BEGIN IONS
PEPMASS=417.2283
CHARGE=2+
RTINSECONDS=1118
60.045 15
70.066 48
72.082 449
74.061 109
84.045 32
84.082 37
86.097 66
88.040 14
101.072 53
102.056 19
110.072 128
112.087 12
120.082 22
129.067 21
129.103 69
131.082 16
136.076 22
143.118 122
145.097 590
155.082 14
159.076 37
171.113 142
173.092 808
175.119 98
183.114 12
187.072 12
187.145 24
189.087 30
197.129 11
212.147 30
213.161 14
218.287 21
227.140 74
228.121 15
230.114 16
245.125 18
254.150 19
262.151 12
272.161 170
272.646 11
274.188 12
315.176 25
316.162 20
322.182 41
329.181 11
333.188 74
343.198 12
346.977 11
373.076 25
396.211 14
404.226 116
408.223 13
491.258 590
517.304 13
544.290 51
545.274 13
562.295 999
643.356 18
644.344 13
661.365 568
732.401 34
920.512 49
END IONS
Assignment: TAVASAASR (prob. 99%)
PTMs: none; Mass error: +2.1 ppm; Matched intensity: 85%; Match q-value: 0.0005; Source protein: Death-inducer obliterator 1 (DIDO1, Q9BTC0); Residues: 977-985; Organism: Homo sapiens; Residues whose order the peaks leave open: none
Peak identities: 562.295 (y6), 173.092 (b2), 145.097 (a2), 491.258 (y5), 661.365 (y7), 72.082 (imm. V), 272.161 (b3), 171.113 (internal-AV), 143.118 (internal-AV-28), 404.226 (y4), 74.061 (a1), 175.119 (y1), 333.188 (y3), 544.290 (y6-18), 322.182 (y7-18^2+), 159.076 (internal-AS), 732.401 (y8), 315.176 (y3-18), 316.162 (y3-17), 254.150 (b3-18), 245.125 (y2-17), 643.356 (y7-18), 131.082 (internal-AS-28), 230.114 (internal-ASA), 60.045 (imm. S), 155.082 (b2-18), 545.274 (y6-17), 408.223 (prec-18^2+), 262.151 (y2), 343.198 (b4), 112.087 (imm. R-17), 329.181 (internal-AVAS), 272.646 (y6-18^2+)

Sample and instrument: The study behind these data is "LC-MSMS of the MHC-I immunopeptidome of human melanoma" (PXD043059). Source species: Homo sapiens. Experimental condition: extract: MHC class I immunoprecipitated peptides. The experiment did not involve protease digestion of the sample. Note that the instrument was orbitrap.